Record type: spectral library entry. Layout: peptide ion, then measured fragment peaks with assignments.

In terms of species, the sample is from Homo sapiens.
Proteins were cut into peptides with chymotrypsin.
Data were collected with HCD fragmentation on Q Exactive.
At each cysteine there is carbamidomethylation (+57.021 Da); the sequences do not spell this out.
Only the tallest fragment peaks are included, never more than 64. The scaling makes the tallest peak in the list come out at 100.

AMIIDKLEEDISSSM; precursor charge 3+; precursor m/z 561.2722
120.081 29
127.087 50
129.066 4
129.103 11
132.102 5
133.032 26
136.075 3
143.081 6
147.076 5 internal-SS-CO
150.058 100 y1
157.061 11 internal-SS-H2O
166.086 11
173.128 3 internal-IS-CO
175.072 6 internal-SS
175.090 56 a2
175.105 3
185.165 4
188.070 4
189.087 4
191.085 4
199.180 12 internal-II-CO
201.123 11 internal-IS
203.085 55 b2
205.096 5
217.137 6
219.079 8 y2-H2O
226.119 3
227.175 7 internal-II
229.118 6 internal-ID
229.154 4
237.090 38 y2
243.133 3 internal-LE
244.093 5
244.130 5 internal-DK
245.077 5 internal-ED
263.138 9
271.148 3
288.101 13
316.169 19 b3
470.297 4 internal-IIDK
478.750 5
544.276 4 b5
579.786 4 b10^2
615.301 4
728.378 4
730.325 10
731.309 3
731.424 5
785.461 5 b7
797.403 3
843.409 18
844.488 9
859.472 3
912.425 4
914.503 7 b8
930.444 5
938.484 4
956.493 27
1025.523 5 b9-H2O
1043.543 10 b9
1069.576 8
1157.617 3
1158.567 37 b10
1271.639 3 b11
Confidence: 0.99

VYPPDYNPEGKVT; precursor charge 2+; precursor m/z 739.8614
129.066 3
129.102 32
136.076 22 imm(Y)
147.076 7
175.071 5
183.149 4
185.165 3
186.124 22
219.134 10 y2
235.144 32 a2
263.139 16 b2
310.140 4 internal-PPD
404.250 4 y4
412.219 8 internal-PEGK
486.164 3
499.732 5
500.741 6
511.288 3 internal-PEGKV
535.269 14
540.261 22
549.267 61
558.274 3
560.269 7 y10^2
570.217 4
587.245 15 internal-PPDYN
599.791 6 y11-H2O^2
608.796 100 y11^2
610.404 3
630.347 9 y6
668.967 7
669.298 7
669.633 4
670.305 8
707.457 10
785.423 5
813.341 26
814.165 6
831.931 10
832.177 9
837.845 3
838.049 3
852.054 3
852.256 5
852.455 5
852.656 3
852.857 3
853.344 3
853.685 4
853.936 3
870.361 17
871.352 5
875.444 4
875.688 4
887.388 7
901.405 3
907.451 3 y8
932.571 12
934.414 7
998.456 29
1002.948 3
1022.484 3 y9
1097.523 4
1119.531 17 y10
1216.583 31 y11
Confidence: 0.99

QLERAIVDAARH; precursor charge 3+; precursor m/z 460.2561
120.081 23
129.102 52
132.102 6
133.032 8
133.061 17
136.076 8
143.118 6
150.058 16
156.077 13 y1
157.133 13
166.086 6
187.144 18
196.144 12
197.129 16
201.123 9
203.066 5
214.155 31 a2
215.139 20
219.134 13
224.139 17 b2-H2O
225.123 7 b2-NH3
227.630 7 y4^2
242.149 35 b2
246.144 14
255.637 9 b4-NH3^2
285.142 7 y5^2
317.194 8
333.209 10
337.223 9
338.207 11
347.206 7 b6-H2O^2
355.233 23
383.213 9 y3
386.708 13
408.566 44
432.220 12
442.266 32
448.579 6
454.253 100 y4
491.301 57
500.783 6
510.267 23 b4-NH3
531.291 7
569.278 53 y5
569.808 10
577.326 46
581.304 30 b5-NH3
598.330 6 b5
598.785 13
613.338 10
625.853 10 y11^2
626.346 6
626.859 56
631.855 7
665.342 6
665.847 14
666.391 9
668.346 24 y6
694.389 27 b6-NH3
700.366 6
711.418 6 b6
712.411 5
773.411 13
787.409 22
Confidence: 0.99

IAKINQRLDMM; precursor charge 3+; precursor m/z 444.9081
120.081 13
129.102 100
132.102 7
133.032 31
136.075 7
150.058 62 y1
157.133 16 a2
159.092 6
173.129 8
185.128 15 b2
188.071 23
199.180 30
200.139 25
201.123 5
205.097 17
216.134 7
227.175 5
240.134 6
281.099 5 y2
304.165 6
313.223 11 b3
351.546 13
359.029 20
371.891 5
406.578 8
412.759 6 b7^2
426.307 5 b4
434.753 32
436.776 6
437.278 11
451.726 7
452.772 5
462.270 5
470.272 58
492.312 6
497.794 6
501.298 9
501.799 28
526.814 82 b9^2
531.254 7
535.825 12
548.337 5
553.769 14
554.336 14
565.848 26
566.830 10
574.798 9 y9^2
586.316 7
608.858 6
609.363 66
610.309 31
627.322 24
735.348 7
740.404 30
743.438 6
758.355 8
863.445 5
868.497 10
871.440 10
907.412 13 y7
939.534 8
999.534 7
1020.496 18 y8
1070.576 7
Confidence: 0.98